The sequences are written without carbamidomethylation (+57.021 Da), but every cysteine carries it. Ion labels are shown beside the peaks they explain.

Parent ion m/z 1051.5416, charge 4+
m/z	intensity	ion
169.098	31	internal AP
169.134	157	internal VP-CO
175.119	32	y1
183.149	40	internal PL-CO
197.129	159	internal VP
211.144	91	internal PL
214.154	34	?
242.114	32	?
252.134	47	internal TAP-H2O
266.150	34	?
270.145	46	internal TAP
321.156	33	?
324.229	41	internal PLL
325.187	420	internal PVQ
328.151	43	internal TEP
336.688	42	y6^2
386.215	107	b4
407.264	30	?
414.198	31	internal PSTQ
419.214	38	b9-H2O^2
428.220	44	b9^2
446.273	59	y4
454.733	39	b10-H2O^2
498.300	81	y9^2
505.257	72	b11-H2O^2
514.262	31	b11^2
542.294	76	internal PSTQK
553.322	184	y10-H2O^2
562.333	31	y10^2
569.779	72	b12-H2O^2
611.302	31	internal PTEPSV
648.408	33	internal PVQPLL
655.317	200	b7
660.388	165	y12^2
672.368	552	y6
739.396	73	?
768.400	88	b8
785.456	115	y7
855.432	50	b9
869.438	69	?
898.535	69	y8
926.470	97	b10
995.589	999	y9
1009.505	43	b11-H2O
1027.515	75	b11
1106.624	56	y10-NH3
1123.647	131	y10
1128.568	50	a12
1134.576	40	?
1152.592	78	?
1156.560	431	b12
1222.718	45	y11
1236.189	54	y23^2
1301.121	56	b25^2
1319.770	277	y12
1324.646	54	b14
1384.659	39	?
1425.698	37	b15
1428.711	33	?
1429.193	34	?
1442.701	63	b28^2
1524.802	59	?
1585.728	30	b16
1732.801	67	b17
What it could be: {"RGTAPGDLSATEPATCFPSTQKPTEPSVPVQPLLPESLAR": "99%"}
Mods: only the fixed ones; Monoisotopic mass: 4202.1318 Da; Precursor mass error: +1.3 ppm; Bond coverage: 21 of 39; Neutral mass: 4202.137 Da; Order not shown by the fragments: R1-A4, P5-D7, P13-A14, P18-E25, P26-V28, P35-E36, S37-A39

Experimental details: The experiment used HCD for fragmentation. The sample consists of synthetic peptides.